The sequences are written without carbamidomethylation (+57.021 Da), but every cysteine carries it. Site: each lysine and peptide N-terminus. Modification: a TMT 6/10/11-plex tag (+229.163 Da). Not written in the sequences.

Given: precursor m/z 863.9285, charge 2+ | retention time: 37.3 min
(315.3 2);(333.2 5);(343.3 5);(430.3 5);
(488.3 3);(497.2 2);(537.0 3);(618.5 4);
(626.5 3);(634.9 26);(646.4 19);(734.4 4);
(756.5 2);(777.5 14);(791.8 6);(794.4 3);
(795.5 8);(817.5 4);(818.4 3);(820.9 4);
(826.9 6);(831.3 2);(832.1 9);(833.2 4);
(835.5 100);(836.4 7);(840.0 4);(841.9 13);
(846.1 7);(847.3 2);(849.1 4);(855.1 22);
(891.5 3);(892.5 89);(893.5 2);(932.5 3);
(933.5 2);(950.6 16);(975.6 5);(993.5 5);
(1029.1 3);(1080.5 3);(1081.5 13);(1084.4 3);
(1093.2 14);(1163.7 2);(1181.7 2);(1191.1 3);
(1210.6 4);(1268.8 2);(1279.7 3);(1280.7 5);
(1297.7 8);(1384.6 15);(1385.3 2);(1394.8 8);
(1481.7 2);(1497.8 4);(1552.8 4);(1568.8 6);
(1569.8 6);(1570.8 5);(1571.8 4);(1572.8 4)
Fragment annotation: 333.2 is y3 | 734.4 is y7 | 835.5 is y8 | 950.6 is y9 | 1081.5 is y10 | 1210.6 is y11 | 1297.7 is y12 | 1384.6 is y13 | 343.3 is b1 | 646.4 is b4 | 777.5 is b5 | 892.5 is b6 | 993.5 is b7 | 1080.5 is b8 | 1181.7 is b9 | 1280.7 is b10 | 1394.8 is b11 | 1481.7 is b12 | 1552.8 is b13 | 817.5 is y8-H2O | 932.5 is y9-H2O | 1279.7 is y12-H2O | 975.6 is b7-H2O | 1163.7 is b9-H2O | 618.5 is a4 | 855.1 is p-H2O(2+) | 836.4 is y8 M+1 | 893.5 is b6 M+1
Possible identities:
1) LSSEMN(+0.98)TSTVNSAR	firm
Mods: deamidation on N6; Molecular formula: C66[13C]4H120N19[15N]O28S; Calculated monoisotopic mass: 1725.8406 Da; Organism: Homo sapiens; Residues the ladder does not order: none

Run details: Sample from Homo sapiens. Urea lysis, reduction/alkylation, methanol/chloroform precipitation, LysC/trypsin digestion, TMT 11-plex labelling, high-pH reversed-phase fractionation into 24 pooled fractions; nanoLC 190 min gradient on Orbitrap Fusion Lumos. Experimental condition: run type: fraction series; strain: Jurkat; material: cells; health: T-cell acute lymphoblastic leukemia cell line; time: 4 hours; tmt channels: vehicle (DMSO) x3, ALV1 1 µM, ALV2 1 µM; fraction: 15. Cleaved with trypsin. Fragmentation was carried out by CID, with Orbitrap Fusion Lumos as the instrument. Fragment masses are of low resolution, good to about 0.5 m/z.